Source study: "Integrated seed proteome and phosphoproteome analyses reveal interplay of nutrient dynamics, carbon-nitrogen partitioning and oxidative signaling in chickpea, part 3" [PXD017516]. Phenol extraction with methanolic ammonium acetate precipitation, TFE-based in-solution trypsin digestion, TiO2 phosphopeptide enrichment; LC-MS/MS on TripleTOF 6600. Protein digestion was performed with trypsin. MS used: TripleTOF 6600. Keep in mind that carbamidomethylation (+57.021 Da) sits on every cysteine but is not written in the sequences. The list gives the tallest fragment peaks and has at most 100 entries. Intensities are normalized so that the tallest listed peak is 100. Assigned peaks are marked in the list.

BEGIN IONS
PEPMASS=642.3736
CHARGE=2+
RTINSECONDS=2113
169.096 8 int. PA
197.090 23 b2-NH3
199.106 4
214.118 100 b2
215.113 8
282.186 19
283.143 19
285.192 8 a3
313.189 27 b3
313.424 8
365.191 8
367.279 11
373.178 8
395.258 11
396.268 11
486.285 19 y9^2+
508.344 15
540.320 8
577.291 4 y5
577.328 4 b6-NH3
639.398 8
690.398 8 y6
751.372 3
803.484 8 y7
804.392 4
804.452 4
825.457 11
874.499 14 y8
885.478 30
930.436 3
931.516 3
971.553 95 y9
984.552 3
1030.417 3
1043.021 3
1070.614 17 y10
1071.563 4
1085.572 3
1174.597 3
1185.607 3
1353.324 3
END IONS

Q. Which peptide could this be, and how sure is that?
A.
1. VNVPALLIMGEK (0.99)

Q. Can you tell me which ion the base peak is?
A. The signal at m/z 214.118 is annotated b2: the first 2 residues (VN), charge 1+.

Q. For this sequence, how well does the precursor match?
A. By calculation the m/z is 642.3732, which means an error of +0.6 ppm.

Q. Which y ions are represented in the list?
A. y5, y6, y7, y8, y9 and y10.